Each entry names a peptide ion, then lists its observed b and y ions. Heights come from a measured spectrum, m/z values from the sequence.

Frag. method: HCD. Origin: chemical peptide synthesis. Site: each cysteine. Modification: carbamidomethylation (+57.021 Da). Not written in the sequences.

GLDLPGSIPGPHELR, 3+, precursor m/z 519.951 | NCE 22
171.113 : 4 (b2)
286.140 : 27 (b3)
399.224 : 9 (b4)
403.219 : 3 (y7^2+)
531.788 : 4 (y10^2+)
571.304 : 1 (b12^2+)
580.315 : 100 (y11^2+)
636.857 : 5 (y12^2+)
694.370 : 9 (y13^2+)
805.432 : 15 (y7)

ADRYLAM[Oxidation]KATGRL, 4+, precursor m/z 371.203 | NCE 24
187.071 : 2 (b2)
253.622 : 1 (b4^2+)
288.497 : 2 (y8^3+)
310.164 : 2 (b5^2+)
323.206 : 11 (y6^2+)
343.172 : 16 (b3)
345.224 : 8 (y3)
396.723 : 25 (y7^2+)
432.242 : 90 (y8^2+)
432.580 : 18 (y11^3+)
446.272 : 28 (y4)
470.922 : 100 (y12^3+)
483.247 : 4 (b8^2+)
488.784 : 9 (y9^2+)
506.236 : 25 (b4)
517.309 : 37 (y5)
570.316 : 1 (y10^2+)
619.320 : 11 (b5)
645.404 : 20 (y6)

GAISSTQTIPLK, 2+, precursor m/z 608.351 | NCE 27
129.066 : 4 (b2)
147.113 : 9 (y1)
242.150 : 24 (b3)
260.197 : 3 (y2)
329.182 : 15 (b4)
357.250 : 100 (y3)
400.747 : 2 (y7^2+)
416.214 : 2 (b5)
470.334 : 10 (y4)
487.779 : 2 (y9^2+)
517.262 : 1 (b6)
544.322 : 12 (y10^2+)
571.381 : 10 (y5)
645.320 : 2 (b7)
699.440 : 11 (y6)
746.368 : 5 (b8)
800.488 : 21 (y7)
859.452 : 5 (b9)
887.520 : 38 (y8)
974.552 : 96 (y9)
1087.636 : 5 (y10)

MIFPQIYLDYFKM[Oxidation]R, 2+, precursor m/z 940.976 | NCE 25
175.119 : 2 (y1)
245.132 : 22 (b2)
322.154 : 2 (y2)
392.200 : 8 (b3)
450.249 : 3 (y3)
597.318 : 3 (y4)
617.312 : 3 (b5)
696.853 : 2 (y10^2+)
730.396 : 8 (b6)
745.379 : 100 (y11^2+)
760.381 : 7 (y5)
818.913 : 50 (y12^2+)
875.408 : 5 (y6)
893.459 : 2 (b7)
988.492 : 7 (y7)
1006.543 : 1 (b8)
1121.570 : 2 (b9)
1151.555 : 17 (y8)
1264.639 : 6 (y9)
1392.698 : 3 (y10)
1489.751 : 17 (y11)
1636.819 : 2 (y12)

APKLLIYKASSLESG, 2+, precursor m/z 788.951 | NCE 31
163.071 : 56 (y2)
169.097 : 13 (b2)
292.114 : 26 (y3)
410.276 : 22 (b4)
523.360 : 54 (b5)
636.444 : 58 (b6)
707.919 : 51 (b13^2+)
751.435 : 34 (b14^2+)
778.394 : 39 (y8)
799.508 : 46 (b7)
927.603 : 14 (b8)
941.457 : 100 (y9)
998.640 : 16 (b9)
1054.542 : 79 (y10)
1167.626 : 68 (y11)
1280.710 : 19 (y12)
1285.788 : 20 (b12)